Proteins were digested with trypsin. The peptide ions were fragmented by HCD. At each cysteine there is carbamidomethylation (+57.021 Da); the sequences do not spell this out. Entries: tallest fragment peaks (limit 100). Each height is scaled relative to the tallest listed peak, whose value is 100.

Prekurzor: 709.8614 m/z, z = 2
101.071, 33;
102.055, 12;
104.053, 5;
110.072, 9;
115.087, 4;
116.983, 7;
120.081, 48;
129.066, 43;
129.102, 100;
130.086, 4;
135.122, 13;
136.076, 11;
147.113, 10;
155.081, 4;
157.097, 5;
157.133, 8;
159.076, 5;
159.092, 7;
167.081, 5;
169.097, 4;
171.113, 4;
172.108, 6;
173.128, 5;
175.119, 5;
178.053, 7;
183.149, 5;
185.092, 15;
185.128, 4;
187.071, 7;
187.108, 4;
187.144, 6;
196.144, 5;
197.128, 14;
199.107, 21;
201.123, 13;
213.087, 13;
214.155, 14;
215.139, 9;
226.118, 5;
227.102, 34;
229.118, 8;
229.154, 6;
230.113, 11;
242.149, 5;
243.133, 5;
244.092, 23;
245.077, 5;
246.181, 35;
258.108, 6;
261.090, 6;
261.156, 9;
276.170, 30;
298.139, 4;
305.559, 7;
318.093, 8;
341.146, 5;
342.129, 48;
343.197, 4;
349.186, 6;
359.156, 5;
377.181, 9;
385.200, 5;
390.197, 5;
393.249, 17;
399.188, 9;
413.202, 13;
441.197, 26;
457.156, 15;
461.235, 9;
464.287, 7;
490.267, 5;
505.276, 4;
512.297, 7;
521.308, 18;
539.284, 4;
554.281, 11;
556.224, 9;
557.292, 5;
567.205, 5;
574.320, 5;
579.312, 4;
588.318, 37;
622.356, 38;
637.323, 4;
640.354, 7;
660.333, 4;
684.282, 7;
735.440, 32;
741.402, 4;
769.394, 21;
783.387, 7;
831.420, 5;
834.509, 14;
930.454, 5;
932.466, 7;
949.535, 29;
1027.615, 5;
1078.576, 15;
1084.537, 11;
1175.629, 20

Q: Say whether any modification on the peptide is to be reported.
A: No modification to report.

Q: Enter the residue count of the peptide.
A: It has 14 residues.

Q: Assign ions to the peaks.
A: 101.071: a2, 102.055: Imm-E, 120.081: Imm-F, 129.066: b2, 229.154: y2-NH3, 230.113: internal-TGA, 244.092: b3, 246.181: y2, 341.146: b4, 342.129: internal-DPE, 343.197: internal-ITGA, 377.181: internal-TGAF, 393.249: y3, 441.197: internal-PEDV, 457.156: internal-DPED, 464.287: y4, 521.308: y5, 554.281: internal-PEDVI, 567.205: b6-H2O, 579.312: y11-H2O^2, 588.318: y11^2, 622.356: y6, 637.323: y12-NH3^2, 684.282: b7, 735.440: y7, 834.509: y8, 949.535: y9, 1078.576: y10, 1175.629: y11

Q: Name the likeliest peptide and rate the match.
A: GADPEDVITGAFKV
How sure: 0.99
Runners-up: nothing close

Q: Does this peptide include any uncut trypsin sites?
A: 1: after K13.

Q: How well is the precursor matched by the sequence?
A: That is an error of -0.5 ppm, since the calculated m/z is 709.8617.

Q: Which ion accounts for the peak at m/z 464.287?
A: The ion observed at m/z 464.287 is y4. It represents the last 4 residues (AFKV), charge 1+.

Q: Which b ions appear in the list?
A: b2, b3, b4 and b7.